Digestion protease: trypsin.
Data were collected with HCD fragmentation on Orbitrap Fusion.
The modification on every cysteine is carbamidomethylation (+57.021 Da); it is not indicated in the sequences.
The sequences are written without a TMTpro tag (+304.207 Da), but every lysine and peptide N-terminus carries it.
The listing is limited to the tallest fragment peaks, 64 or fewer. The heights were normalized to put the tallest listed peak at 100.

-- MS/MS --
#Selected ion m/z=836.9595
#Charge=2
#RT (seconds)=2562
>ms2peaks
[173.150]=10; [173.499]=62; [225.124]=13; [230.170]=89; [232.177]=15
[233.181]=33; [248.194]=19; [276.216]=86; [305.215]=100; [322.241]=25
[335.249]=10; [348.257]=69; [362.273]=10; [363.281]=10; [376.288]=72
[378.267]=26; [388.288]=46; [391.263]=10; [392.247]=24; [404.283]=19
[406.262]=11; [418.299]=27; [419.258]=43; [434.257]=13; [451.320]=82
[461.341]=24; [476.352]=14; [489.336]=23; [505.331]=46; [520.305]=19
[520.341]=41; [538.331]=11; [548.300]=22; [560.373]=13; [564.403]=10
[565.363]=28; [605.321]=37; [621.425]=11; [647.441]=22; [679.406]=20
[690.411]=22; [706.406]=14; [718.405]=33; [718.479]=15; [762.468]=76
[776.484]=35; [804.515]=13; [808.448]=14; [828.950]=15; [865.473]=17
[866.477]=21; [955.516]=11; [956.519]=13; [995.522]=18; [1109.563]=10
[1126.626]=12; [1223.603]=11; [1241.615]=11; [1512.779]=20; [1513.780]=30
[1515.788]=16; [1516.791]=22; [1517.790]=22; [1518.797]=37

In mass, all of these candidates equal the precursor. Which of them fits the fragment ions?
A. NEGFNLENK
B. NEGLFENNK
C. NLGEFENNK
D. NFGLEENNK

B, which is NEGLFENNK.

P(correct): 99%
Marked peaks:
tag ion 305.215
a(1)+ 391.263
b(1)+ 419.258
y(1)+ 451.320
a(2)+ 520.305
b(2)+ 548.300
y(2)+ 565.363
b(3)+ 605.321
y(3)+ 679.406
a(4)+ 690.411
b(4)+ 718.405
y(4)+ 808.448
b(5)+ 865.473
y(5)+ 955.516
y(5)+ isotope 956.519